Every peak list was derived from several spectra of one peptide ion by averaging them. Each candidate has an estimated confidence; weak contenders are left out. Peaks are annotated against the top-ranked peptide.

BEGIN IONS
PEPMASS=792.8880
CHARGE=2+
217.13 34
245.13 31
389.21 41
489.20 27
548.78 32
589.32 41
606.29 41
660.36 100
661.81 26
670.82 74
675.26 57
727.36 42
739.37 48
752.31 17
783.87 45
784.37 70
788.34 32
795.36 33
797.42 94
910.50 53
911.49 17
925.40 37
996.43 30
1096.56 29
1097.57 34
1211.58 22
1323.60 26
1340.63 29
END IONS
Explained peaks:
660.36 y6+
797.42 y7+
670.82 y12++
784.37 precursor-H2O++ 13C
675.26 b6+
910.50 y8+
783.87 precursor-H2O++
727.36 y13++
589.32 y5+
606.29 y11++
389.21 y3+
925.40 b8+
1097.57 y10+ 13C
217.13 a2+
788.34 b7+
548.78 y10++
245.13 b2+
996.43 b9+
1340.63 y12+
1096.56 y10+
489.20 b4+
661.81 y12-H2O++
1323.60 y12-NH3+
1211.58 y11+
911.49 y8+ 13C
Proposed sequence: MIEDGEIHASINQK
Match confidence: confident
Elemental formula: C66H109N19O24S; Theoretical neutral mass: 1583.7614 Da; Residues the ladder does not order: G5-E6, S10-I11, N12-K14

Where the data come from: Sample from Zea mays. Precursor fragmentation: CID.